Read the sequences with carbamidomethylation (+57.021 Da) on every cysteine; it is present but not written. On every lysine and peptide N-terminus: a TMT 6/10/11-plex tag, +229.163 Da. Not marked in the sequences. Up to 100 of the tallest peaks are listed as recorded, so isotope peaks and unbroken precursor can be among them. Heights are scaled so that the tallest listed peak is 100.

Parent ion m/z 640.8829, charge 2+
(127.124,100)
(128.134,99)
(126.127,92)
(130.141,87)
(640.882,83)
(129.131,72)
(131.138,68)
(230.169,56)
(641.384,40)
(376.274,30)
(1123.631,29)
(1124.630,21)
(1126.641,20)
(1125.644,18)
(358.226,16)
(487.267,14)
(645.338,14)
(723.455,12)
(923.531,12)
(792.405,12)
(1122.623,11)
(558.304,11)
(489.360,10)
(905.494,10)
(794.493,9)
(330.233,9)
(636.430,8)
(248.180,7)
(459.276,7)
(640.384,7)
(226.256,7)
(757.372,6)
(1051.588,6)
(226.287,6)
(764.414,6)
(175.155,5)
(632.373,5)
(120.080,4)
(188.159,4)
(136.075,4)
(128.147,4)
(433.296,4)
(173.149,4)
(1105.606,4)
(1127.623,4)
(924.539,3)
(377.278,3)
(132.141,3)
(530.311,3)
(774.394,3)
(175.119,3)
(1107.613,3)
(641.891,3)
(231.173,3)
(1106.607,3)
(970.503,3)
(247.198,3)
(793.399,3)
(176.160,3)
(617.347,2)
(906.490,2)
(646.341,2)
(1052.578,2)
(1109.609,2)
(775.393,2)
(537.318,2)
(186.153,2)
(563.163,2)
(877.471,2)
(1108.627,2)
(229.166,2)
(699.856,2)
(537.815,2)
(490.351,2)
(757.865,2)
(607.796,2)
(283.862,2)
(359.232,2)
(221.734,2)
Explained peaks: 376.27: y1, 489.36: y2, 636.43: y3, 723.46: y4, 794.49: y5, 923.53: y6, 358.23: b1, 487.27: b2, 558.30: b3, 645.34: b4, 792.41: b5, 905.49: b6, 774.39: b5-H2O, 330.23: a1, 459.28: a2, 530.31: a3, 617.35: a4, 764.41: a5, 632.37: precursor-NH3++, 640.88: precursor++, 120.08: imm. F, 230.17: intact tag, 126.13: tag reporter, 127.12: tag reporter, 128.13: tag reporter, 129.13: tag reporter, 130.14: tag reporter, 131.14: tag reporter, 132.14: tag reporter isotope, 231.17: intact tag isotope, 359.23: b1 isotope, 377.28: y1 isotope, 641.38: precursor++ isotope, 641.89: precursor++ 2nd isotope, 646.34: b4 isotope, 775.39: b5-H2O isotope, 906.49: b6 isotope, 924.54: y6 isotope
Call: QEASFLK
Reliability: confident, 99%
PTMs: only the fixed ones
Calculated monoisotopic mass: 1279.7542 Da
Mass error: -2.3 ppm
Matched intensity: 81%

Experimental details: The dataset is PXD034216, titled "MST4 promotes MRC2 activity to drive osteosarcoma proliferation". The sample was sourced from Homo sapiens. Recorded for this sample: strain: SaOS-2; material: osteosarcoma cells; tmt mix: MST4 overexpression and empty vector control, three replicates each. The protease here was trypsin. Recorded with HCD fragmentation (instrument: Orbitrap Fusion).